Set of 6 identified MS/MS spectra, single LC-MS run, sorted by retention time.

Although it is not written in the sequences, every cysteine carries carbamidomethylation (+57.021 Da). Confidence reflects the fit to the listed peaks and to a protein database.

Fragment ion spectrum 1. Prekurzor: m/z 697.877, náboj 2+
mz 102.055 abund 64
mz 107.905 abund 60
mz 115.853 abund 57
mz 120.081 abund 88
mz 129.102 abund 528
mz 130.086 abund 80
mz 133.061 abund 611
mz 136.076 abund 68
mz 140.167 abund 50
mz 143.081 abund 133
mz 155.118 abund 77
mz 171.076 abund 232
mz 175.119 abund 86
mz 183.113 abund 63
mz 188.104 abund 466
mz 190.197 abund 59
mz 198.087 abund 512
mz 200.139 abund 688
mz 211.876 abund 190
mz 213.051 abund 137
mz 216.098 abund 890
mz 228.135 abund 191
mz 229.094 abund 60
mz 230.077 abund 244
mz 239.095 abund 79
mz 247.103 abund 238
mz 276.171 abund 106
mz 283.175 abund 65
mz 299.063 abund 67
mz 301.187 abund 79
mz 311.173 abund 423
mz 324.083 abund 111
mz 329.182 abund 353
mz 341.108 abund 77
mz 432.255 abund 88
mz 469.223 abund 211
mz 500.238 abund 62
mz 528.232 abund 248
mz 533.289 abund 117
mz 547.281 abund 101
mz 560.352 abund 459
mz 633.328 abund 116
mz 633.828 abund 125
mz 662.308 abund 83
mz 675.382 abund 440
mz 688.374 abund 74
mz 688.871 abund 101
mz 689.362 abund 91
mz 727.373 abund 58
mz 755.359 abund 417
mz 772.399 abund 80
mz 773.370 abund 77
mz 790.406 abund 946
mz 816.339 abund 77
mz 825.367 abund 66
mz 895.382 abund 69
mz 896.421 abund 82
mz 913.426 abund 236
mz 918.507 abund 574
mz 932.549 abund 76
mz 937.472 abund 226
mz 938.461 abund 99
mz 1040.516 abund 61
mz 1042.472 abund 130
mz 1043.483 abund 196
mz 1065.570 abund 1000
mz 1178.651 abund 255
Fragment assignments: y9 (1065.570); y7 (790.406); b2 (216.098); y8 (918.507); y1-H2O (129.102); b2-H2O (198.087); a2 (188.104); y5 (560.352); y6 (675.382); b3-H2O (311.173); b3 (329.182); y10 (1178.651); y9 2+ (533.289); internal FK (276.171); p-H2O 2+ isotope (688.871); F immonium (120.081); y7-H2O (772.399); y1-NH3 (130.086); a3 (301.187); p-H2O 2+ (688.374)
Putative peptide: NTIFKDDSIGRK at M+1
Confidence: secure
Not ruled out: n/a
Source protein: Probable endoribonuclease YicC (CD630_25890, Q182S9)
Organism: Clostridioides difficile

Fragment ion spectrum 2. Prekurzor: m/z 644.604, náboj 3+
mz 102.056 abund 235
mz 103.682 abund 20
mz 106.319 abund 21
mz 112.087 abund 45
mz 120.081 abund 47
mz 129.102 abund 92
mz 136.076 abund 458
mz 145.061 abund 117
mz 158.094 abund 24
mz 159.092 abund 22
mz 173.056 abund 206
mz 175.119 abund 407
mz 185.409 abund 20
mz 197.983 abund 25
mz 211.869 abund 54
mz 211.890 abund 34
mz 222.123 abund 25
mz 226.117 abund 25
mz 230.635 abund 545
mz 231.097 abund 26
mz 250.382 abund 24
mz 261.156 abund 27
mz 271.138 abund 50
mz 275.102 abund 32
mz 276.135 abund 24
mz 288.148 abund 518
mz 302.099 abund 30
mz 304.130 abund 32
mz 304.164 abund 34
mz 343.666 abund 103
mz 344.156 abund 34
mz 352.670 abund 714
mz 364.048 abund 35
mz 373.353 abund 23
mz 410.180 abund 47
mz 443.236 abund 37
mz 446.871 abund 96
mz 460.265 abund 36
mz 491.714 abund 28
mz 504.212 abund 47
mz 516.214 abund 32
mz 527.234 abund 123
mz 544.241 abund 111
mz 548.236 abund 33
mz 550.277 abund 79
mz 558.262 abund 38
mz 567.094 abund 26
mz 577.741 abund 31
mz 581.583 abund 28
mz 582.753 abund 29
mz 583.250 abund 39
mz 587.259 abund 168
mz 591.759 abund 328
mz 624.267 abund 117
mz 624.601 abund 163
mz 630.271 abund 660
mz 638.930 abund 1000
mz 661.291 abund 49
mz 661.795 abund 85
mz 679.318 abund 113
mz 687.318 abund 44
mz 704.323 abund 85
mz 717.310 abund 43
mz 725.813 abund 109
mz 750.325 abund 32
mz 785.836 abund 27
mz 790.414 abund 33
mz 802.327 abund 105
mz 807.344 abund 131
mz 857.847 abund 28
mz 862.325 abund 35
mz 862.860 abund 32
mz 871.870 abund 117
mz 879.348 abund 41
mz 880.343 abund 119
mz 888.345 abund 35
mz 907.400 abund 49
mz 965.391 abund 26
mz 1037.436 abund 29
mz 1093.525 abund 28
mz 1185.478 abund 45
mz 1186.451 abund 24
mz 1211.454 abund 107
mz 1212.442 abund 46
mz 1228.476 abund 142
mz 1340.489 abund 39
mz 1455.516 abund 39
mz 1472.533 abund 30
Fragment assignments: p-NH3 3+ (638.930); y5 2+ (352.670); y3 2+ (230.635); y4 2+ (288.148); Y immonium (136.076); y1 (175.119); y9 2+ (591.759); E immonium (102.056); b1 (173.056); y13 3+ (587.259); b9 (1228.476); y12-NH3 2+ (807.344); y8 2+ (527.234); a1 (145.061); y13-NH3 2+ (871.870); y12 3+ (544.241); y11-NH3 2+ (725.813); b9-NH3 (1211.454); y6-NH3 (802.327); y5-H2O 2+ (343.666); y10-NH3 2+ (661.291); y6 2+ (410.180); R-NH3 immonium (112.087); b6 (879.348); y9-H2O 2+ isotope (583.250); b10-NH3 (1340.489); b11-NH3 (1455.516); y4-NH3 (558.262); y3-NH3 (443.236); y3 (460.265); b6-NH3 (862.325); y5-NH3 2+ (344.156); y2 (304.164); b11 (1472.533); b2 (302.099); y9-H2O 2+ (582.753); y7 2+ (491.714); y7-NH3 (965.391); y3-NH3 2+ (222.123); y1-NH3 (158.094)
Putative peptide: (+43.01)-EEYEREAYDEDRER
Confidence: probable
Not ruled out: n/a
Source protein: Uncharacterized protein (CD630_15810, Q186D6)
Organism: Clostridioides difficile

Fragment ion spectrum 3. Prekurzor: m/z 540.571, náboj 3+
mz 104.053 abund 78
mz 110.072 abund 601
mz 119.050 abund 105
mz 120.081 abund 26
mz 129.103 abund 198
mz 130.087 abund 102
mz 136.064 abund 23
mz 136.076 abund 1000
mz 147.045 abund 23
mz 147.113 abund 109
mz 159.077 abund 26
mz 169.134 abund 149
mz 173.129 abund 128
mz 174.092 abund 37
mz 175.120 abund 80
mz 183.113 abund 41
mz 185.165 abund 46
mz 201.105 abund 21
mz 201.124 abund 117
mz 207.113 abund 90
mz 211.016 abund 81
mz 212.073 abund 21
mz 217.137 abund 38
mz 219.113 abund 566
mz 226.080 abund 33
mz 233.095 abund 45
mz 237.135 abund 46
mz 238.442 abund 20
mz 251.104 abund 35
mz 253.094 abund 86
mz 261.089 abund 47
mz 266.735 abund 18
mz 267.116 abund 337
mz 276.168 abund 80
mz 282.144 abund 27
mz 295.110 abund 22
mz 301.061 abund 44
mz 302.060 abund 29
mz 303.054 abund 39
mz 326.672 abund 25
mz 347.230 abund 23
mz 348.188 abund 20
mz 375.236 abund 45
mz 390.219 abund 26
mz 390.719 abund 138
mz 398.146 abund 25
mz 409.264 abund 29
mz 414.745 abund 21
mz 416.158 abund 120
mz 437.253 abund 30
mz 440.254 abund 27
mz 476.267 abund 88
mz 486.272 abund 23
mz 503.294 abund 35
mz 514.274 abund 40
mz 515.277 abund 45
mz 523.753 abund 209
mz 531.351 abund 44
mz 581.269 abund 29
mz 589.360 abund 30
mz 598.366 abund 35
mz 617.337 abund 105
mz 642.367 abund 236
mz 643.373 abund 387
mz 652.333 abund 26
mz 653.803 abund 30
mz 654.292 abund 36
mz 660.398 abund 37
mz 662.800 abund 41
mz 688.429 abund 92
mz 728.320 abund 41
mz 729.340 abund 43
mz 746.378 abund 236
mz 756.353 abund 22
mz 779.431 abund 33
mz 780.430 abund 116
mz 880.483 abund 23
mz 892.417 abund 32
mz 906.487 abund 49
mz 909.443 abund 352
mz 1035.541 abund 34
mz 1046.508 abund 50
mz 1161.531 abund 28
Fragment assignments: Y immonium (136.076); H immonium (110.072); y7 (909.443); a2 (267.116); y6 (746.378); y8 2+ (523.753); internal VT-CO (173.129); internal YDH (416.158); internal VT (201.124); y5 (617.337); internal DH (253.094); y1 (175.120); y2 (276.168); M immonium (104.053); y8 (1046.508); y3 (375.236); internal VT-H2O (183.113); y10 2+ (662.800); y11 2+ (728.320); y10-NH3 2+ (654.292); y4 (503.294); y7-NH3 (892.417); y9 2+ (581.269); y9 (1161.531); y4-NH3 (486.272); b2 (295.110)
Putative peptide: YMYDHYENQVTR at M+1
Confidence: secure
Not ruled out: n/a
Source protein: serine-type D-Ala-D-Ala carboxypeptidase (CD630_05150, Q188W3)
Organism: Clostridioides difficile

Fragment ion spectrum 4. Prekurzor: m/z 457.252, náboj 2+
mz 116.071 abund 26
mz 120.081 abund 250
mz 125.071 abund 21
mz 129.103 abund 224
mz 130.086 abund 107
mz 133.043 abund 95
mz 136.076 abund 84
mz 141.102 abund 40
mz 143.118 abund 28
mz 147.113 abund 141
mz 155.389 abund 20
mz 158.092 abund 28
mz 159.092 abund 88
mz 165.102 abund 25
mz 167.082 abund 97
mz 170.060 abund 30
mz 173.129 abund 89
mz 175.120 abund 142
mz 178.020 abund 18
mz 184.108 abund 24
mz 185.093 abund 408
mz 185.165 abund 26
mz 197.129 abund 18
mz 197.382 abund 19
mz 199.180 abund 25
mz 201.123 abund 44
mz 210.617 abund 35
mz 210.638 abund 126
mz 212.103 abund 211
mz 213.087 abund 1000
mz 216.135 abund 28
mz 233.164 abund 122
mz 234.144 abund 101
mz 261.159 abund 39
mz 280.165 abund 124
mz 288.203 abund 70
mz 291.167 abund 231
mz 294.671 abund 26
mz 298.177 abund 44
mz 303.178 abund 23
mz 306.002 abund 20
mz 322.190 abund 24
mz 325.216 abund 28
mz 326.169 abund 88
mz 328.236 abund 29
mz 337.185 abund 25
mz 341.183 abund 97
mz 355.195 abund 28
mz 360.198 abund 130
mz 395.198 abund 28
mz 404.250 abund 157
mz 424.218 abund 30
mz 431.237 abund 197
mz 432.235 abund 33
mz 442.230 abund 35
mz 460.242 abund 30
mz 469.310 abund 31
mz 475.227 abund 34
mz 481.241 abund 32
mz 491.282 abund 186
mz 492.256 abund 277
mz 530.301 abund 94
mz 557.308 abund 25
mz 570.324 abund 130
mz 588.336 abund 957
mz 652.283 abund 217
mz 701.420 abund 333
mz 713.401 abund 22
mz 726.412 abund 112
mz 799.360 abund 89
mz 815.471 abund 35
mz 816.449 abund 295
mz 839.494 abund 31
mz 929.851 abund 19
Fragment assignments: b2 (213.087); y6 (588.336); a2 (185.093); y7 (701.420); y8 (816.449); y3 (291.167); y1-H2O (129.103); y5 (491.282); y4 (404.250); y1 (147.113); y6-H2O (570.324); y1-NH3 (130.086); y2 (234.144); internal SL-CO (173.129); b3 (326.169); internal SL (201.123); a3 (298.177); internal PSLGS (442.230); y2-H2O (216.135); internal PSLG (355.195); y6 2+ (294.671)
Putative peptide: PN(+0.98)LPSLGSK
Confidence: secure
Not ruled out: n/a
Source protein: Peroxiredoxin (cotE, Q18BV5)
Organism: Clostridioides difficile

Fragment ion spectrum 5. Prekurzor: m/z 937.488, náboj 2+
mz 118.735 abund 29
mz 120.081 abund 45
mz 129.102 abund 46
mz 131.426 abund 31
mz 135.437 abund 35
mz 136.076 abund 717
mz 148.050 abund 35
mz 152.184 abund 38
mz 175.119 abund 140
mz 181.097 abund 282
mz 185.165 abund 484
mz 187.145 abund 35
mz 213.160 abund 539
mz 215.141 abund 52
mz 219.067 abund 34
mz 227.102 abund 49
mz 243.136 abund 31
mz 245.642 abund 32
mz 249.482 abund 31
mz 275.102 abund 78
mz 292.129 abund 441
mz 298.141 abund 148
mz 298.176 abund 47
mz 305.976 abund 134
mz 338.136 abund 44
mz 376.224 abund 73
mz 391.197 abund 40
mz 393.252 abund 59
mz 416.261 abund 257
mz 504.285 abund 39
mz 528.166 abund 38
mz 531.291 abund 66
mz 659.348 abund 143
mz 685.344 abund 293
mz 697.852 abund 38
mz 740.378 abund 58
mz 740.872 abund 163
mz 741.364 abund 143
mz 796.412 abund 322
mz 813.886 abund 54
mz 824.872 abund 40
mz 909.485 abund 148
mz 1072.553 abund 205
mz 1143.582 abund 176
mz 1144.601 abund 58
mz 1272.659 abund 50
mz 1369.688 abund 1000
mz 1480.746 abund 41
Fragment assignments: y11 (1369.688); Y immonium (136.076); b2 (213.160); a2 (185.165); internal YQ (292.129); y6 (796.412); y11 2+ (685.344); y3 (416.261); y8 (1072.553); y9 (1143.582); y12-NH3 2+ (740.872); internal PEA (298.141); y7 (909.485); y5 (659.348); y1 (175.119); b3 (376.224); y4 (531.291); y12-H2O 2+ (740.378); internal PE (227.102); internal VYQ (391.197); b4 (504.285)
Putative peptide: IVYQPEAYLHQDLQR at M+1
Confidence: secure
Not ruled out: n/a
Source protein: Membrane protein (CD630_20560, Q188C6)
Organism: Clostridioides difficile

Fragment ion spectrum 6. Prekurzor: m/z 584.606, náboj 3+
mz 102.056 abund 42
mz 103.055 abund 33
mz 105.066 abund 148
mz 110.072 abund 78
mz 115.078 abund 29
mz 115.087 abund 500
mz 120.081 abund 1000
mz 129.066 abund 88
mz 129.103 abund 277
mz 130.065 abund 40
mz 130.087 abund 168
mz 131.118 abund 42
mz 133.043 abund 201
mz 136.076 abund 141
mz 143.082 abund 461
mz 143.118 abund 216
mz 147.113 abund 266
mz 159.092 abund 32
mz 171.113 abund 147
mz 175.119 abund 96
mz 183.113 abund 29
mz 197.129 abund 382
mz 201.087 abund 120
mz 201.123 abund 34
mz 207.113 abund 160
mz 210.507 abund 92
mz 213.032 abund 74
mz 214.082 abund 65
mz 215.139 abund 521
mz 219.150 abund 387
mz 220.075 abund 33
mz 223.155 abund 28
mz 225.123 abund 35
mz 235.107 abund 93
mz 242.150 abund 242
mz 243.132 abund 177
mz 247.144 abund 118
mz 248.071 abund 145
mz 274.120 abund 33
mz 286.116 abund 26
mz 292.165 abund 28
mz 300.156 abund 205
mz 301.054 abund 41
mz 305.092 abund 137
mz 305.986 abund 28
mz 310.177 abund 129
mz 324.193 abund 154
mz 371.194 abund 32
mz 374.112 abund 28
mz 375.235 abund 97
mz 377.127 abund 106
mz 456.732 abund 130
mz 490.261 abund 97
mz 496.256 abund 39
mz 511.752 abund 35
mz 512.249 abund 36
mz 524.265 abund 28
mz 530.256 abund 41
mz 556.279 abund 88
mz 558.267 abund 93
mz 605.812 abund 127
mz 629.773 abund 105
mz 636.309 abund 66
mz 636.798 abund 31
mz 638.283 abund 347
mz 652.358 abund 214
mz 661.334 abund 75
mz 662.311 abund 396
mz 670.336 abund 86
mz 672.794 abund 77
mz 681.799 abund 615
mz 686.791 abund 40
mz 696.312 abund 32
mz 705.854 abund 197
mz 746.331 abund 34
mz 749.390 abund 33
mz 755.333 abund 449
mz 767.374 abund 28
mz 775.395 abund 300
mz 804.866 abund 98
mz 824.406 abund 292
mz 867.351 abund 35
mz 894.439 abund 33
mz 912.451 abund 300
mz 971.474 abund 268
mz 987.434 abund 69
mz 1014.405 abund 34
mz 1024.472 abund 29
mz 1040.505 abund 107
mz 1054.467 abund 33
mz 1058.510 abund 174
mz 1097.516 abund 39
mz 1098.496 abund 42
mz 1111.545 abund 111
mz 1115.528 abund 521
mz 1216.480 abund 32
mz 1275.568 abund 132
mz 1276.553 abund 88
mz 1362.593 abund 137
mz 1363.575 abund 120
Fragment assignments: F immonium (120.081); y11 2+ (681.799); y9 (1115.528); a2 (115.087); b2 (143.082); y12 2+ (755.333); internal VF-CO (219.150); y10 2+ (638.283); y6 (824.406); y1-H2O (129.103); y7 (971.474); y1 (147.113); b3 (242.150); internal AV-CO (143.118); y4 (652.358); C(cam) immonium (133.043); y8 (1058.510); y1-NH3 (130.087); internal FS-CO (207.113); internal AV (171.113); internal SC (248.071); Y immonium (136.076); y11 (1362.593); internal SCG (305.092); y10 (1275.568); y2 (310.177); internal VF (247.144); y8-H2O (1040.505); y10-NH3 2+ (629.773); y13 2+ (804.866); y9 2+ (558.267); internal FS (235.107); y11-H2O 2+ (672.794); y9-NH3 (1098.496); y9-H2O (1097.516); y3 (496.256); y12-H2O 2+ (746.331); internal SC-CO (220.075); W immonium (159.092); y2-H2O (292.165)
Putative peptide: AAVFSCGSFGDRWYK at M+1
Confidence: secure
Not ruled out: n/a
Source protein: Serine-pyruvate aminotransferase (CD630_09940, Q18AJ4)
Organism: Clostridioides difficile

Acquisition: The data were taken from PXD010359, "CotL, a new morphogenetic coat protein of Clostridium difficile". The sample comes from Clostridioides difficile 630. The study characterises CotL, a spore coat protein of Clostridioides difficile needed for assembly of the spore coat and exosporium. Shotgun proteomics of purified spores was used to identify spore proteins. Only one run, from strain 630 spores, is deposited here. The sample: strain: 630; material: spores; extract: total spore proteins, urea 8 M. Proteolysis was carried out with trypsin. The mass spectrometer used was Q Exactive HF, with HCD as the fragmentation method.